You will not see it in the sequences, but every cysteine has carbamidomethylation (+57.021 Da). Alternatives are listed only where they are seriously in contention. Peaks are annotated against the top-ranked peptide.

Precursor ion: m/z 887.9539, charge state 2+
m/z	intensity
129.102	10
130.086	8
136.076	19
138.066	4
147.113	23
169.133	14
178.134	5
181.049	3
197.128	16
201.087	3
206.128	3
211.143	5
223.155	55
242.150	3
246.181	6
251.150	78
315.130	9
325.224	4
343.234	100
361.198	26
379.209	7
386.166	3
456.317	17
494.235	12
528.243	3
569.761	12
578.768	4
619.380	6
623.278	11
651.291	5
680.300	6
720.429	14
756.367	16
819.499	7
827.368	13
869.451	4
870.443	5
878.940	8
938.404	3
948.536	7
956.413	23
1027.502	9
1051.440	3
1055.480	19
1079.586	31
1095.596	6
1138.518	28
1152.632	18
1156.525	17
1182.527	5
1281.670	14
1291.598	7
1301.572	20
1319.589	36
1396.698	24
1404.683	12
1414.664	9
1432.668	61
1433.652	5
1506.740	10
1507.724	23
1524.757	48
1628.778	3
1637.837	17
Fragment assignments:
y1-H2O	129.10
y1-NH3	130.09
imm. Y	136.08
y1	147.11
internal PV-CO	169.13
internal PV	197.13
internal LP	211.14
a2	223.16
internal LQ	242.15
y2	246.18
b2	251.15
y3-H2O	325.22
y3	343.23
b3-H2O	361.20
b3	379.21
y4	456.32
b4	494.24
b9^2+	528.24
b10-H2O^2+	569.76
b10^2+	578.77
y5	619.38
b5	623.28
b11-H2O^2+	651.29
b6	680.30
y6	720.43
b13-H2O^2+	756.37
y7	819.50
b7	827.37
parent-H2O^2+	878.94
b8-H2O	938.40
y8	948.54
b8	956.41
b9	1055.48
b10-H2O	1138.52
y10	1152.63
b10	1156.53
y11	1281.67
a11	1291.60
b11-H2O	1301.57
b11	1319.59
y12	1396.70
a12	1404.68
b12-H2O	1414.66
b12	1432.67
y13-H2O	1506.74
y13-NH3	1507.72
y13	1524.76
y14	1637.84
Ranked matches:
1. HLQDEGFEVTYLPVK	confident, 99%
Formula: C82H123N19O25 | Calculated monoisotopic mass: 1773.8938 Da | Error: -0.3 ppm | Protein match: cysteine desulfurase (SMACR_07518, A0A8S8ZY65) | Residues: 214-228

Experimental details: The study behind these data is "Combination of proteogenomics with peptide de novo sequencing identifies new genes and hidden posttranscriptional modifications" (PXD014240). Organism(s): Sordaria macrospora. Conditions of this sample: strain: R19027 (wild type); genotype: wild type; genome: PRJNA391581; material: mycelium; time: 7 days; medium: BMM liquid medium; method: trypsin digestion, pH 8. The proteins underwent trypsin digestion.